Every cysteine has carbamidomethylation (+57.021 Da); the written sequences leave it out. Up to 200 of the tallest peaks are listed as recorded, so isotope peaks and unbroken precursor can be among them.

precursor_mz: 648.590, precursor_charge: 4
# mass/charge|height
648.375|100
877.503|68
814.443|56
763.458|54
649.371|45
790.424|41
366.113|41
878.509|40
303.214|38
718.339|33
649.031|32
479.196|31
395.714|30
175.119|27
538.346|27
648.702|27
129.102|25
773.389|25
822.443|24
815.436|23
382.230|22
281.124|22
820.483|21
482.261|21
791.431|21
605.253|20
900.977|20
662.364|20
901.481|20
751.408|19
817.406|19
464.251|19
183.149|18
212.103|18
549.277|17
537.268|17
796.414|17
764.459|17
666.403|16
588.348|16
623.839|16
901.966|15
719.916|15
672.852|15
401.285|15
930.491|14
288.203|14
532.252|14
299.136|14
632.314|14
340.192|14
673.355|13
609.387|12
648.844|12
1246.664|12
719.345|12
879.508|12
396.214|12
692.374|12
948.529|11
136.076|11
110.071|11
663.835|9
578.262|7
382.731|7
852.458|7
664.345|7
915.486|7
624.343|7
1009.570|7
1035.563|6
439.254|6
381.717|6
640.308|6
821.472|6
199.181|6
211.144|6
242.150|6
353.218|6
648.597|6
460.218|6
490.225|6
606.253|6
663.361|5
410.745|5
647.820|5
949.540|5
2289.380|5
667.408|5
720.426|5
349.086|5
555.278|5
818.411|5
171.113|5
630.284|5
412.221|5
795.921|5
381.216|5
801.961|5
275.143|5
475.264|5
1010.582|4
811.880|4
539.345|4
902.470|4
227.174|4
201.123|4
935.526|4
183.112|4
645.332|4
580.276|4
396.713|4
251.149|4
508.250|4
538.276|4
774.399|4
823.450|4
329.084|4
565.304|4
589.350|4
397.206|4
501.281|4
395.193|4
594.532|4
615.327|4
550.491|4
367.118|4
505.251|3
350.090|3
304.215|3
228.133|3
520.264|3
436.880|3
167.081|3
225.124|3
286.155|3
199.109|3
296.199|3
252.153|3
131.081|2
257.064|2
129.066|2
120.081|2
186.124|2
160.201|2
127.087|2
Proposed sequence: (ac)-GAELHLQPLEGGTPNSAGGPGAHILR
Confidence: high, 99%
Mods: acetylation on the N-terminus; Bonds covered: 15 of 25; Protein match: A disintegrin and metalloproteinase with thrombospondin motifs 4 (ADAMTS4, O75173); Residues: 157-182; Organism: Homo sapiens; Measured neutral mass: 2590.331 Da
Labelled peaks:
- 110.071: Imm-H
- 175.119: y1
- 212.103: int(GGP)
- 281.124: int(PNS-H2O)
- 288.203: y2
- 299.136: int(PNS)
- 382.230: y7 2+
- 382.731: y7 2+ isotope
- 395.193: b4-H2O
- 397.206: int(PLEG)
- 401.285: y3
- 410.745: y8 2+
- 439.254: y9 2+
- 501.281: b9 2+
- 532.252: b5-H2O
- 538.346: y4
- 539.345: y4 isotope
- 555.278: int(PLEGGT)
- 589.350: int(PGAHIL)
- 609.387: y5
- 615.327: y13-NH3 2+
- 623.839: y13 2+
- 624.343: y13 2+ isotope
- 645.332: b6-H2O
- 664.345: b13-H2O 2+
- 666.403: y6
- 667.408: y6 isotope
- 763.458: y7
- 764.459: y7 isotope
- 773.389: b7-H2O
- 774.399: b7-H2O isotope
- 820.483: y8
- 852.458: y18 2+
- 877.503: y9
- 878.509: y9 isotope
- 879.508: y9 2nd isotope
- 900.977: y19 2+
- 901.481: y19 2+ isotope
- 948.529: y10
- 949.540: y10 isotope
- 1035.563: y11
- 1246.664: y13

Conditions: The origin of the sample is Homo sapiens. Proteins were digested with trypsin. For these spectra the fragmentation method was HCD.